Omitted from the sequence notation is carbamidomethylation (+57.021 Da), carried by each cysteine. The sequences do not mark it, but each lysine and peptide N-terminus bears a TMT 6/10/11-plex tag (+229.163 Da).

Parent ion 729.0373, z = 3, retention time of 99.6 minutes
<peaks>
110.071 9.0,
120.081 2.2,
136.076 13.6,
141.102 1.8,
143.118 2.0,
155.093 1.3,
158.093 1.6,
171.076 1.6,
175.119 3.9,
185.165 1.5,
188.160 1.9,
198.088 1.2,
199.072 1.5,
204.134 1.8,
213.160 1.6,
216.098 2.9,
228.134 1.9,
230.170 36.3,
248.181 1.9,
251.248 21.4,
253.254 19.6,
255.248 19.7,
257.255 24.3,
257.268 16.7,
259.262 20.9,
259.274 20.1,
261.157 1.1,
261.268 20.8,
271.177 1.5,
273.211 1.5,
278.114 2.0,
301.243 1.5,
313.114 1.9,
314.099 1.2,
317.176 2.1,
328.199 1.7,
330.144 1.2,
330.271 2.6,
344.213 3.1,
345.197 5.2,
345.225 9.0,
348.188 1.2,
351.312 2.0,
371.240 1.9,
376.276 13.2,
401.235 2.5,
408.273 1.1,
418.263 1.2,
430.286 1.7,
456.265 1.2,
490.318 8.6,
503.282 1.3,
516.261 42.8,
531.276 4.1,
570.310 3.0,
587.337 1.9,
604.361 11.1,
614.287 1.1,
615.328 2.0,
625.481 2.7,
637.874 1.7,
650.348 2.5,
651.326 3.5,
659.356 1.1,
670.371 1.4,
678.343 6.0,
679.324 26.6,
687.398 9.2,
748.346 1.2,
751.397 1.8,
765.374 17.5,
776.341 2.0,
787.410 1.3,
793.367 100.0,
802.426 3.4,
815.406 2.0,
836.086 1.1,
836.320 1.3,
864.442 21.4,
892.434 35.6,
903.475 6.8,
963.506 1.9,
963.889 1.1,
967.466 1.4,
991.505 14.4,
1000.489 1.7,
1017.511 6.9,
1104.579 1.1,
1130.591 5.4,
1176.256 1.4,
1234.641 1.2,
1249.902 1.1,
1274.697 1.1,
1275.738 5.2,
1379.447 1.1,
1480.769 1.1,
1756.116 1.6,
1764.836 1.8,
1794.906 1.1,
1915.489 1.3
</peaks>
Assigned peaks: {"y(1)": 376.276, "y(2)": 490.318, "y(3)": 604.361, "y(4)": 751.397, "y(6)": 967.466, "b(1)": 344.213, "b(2)": 401.235, "b(3)": 516.261, "b(4)": 679.324, "b(5)": 793.367, "b(6)": 892.434, "b(7)": 991.505, "b(8)": 1104.579, "y(3)-NH3": 587.337, "y(4)-CH4SO": 687.398, "y(5)-CH4SO": 802.426, "y(6)-CH4SO": 903.475, "y(7)-CH4SO": 1017.511, "b(5)-NH3": 776.341, "a(4)": 651.326, "a(5)": 765.374, "a(6)": 864.442, "a(7)": 963.506, "internal-VI-CO": 185.165, "internal-NT-H2O": 198.088, "internal-VI": 213.160, "internal-NT": 216.098, "internal-IN": 228.134, "internal-YN": 278.114, "imm(Y)": 136.076, "tag ion": 230.170}
Peptide matches:
  NGDYNVVINTDM[+15.9949]NNK: 0.99
Mods: oxidation on M12
Mass error: +0.6 ppm
Matched intensity: 57%
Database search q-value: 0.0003
Species: Mytilus galloprovincialis
Order not shown by the fragments: T10-D11

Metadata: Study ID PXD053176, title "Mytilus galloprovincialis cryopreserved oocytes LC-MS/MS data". organism=Mytilus galloprovincialis. Sample conditions: material: oocytes; multiplexed conditions: seawater control, DMSO 1.5 M, ethylene glycol 1.5 M, each cryoprotectant with flash freezing or monitored slow freezing; fraction: 4. Peptides were generated by digestion with trypsin. Instrument | LTQ Orbitrap Elite.